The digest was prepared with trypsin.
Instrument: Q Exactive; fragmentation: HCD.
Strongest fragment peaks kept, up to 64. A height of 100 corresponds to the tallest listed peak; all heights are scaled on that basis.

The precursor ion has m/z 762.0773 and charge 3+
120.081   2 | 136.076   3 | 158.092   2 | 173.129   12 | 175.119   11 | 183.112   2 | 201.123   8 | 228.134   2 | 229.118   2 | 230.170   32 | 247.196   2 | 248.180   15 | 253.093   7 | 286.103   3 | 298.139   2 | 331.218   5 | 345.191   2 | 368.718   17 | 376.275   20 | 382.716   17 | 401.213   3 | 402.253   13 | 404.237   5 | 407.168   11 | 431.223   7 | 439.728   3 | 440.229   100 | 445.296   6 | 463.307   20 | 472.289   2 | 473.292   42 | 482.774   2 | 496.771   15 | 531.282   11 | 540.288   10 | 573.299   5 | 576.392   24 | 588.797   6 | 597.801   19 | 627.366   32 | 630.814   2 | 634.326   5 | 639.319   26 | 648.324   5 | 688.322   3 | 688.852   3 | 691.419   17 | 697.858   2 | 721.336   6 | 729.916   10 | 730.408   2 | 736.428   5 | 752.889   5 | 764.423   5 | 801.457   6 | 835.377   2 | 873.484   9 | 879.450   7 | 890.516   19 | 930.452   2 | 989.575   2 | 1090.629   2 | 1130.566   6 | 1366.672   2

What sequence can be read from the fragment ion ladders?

The precursor at m/z 762.0773 with charge 3+ has a neutral mass of 2283.210 Da.

y-ion series, C-terminus onward, starting at 19.018 (water plus a proton):
y1 376.275: +357.257 = K(+229.16)
y2 463.307: +87.032 = S
y3 576.392: +113.085 = L/I
y4 691.419: +115.027 = D
y6 890.516: +199.097 = possibly A + Q (order not shown)
y7 989.575: +99.059 = V
y8 1090.629: +101.054 = T
The whole peptide (MH+) lies 1193.59 above the last y ion, matching an unread stretch

Beginning at a proton (1.007), read the b ions from the N-terminus:
b1 331.218: +330.211 = T with the terminal +229.16
b2 402.253: +71.035 = A
b3 473.292: +71.039 = A
b5 627.366: +154.074 = possibly G + P (order not shown)
b6 764.423: +137.057 = H
b7 879.450: +115.027 = D

Given the precursor mass, the b ion at 879.450 and the y ion at 1090.629 break bonds that are 315.15 apart: an unread stretch

Putting the steps together: [TMT6plex]-TAA<gap 154.074>HD<gap 315.15>TV<gap 199.097>DLSK[TMT6plex]. This is not a full sequence. L stands for leucine or isoleucine, which have the same mass.

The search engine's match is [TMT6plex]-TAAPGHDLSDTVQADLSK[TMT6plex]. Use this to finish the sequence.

154.074 = PG (calculated 154.074)
315.15 = LSD (calculated 315.143)
199.097 = QA (calculated 199.096)
The peptide's calculated mass is 2283.211 Da.

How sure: 99%
Assignments:
  173.13 int. LS-CO
  183.11 int. LS-H2O
  201.12 int. LS
  228.13 int. VQ
  229.12 int. DL
  230.17 tag ion
  253.09 int. HD
  331.22 b1
  376.28 y1
  382.72 b6++
  402.25 b2
  407.17 int. PGHD
  431.22 b7-H2O++
  440.23 b7++
  445.30 a3
  463.31 y2
  473.29 b3
  496.77 b8++
  531.28 b9-H2O++
  540.29 b9++
  576.39 y3
  588.80 b10-H2O++
  597.80 b10++
  627.37 b5
  639.32 b11-H2O++
  648.32 b11++
  688.85 b12-H2O++
  691.42 y4
  697.86 b12++
  736.43 a6
  752.89 b13-H2O++
  764.42 b6
  873.48 y6-NH3
  879.45 b7
  890.52 y6
  989.58 y7
  1090.63 y8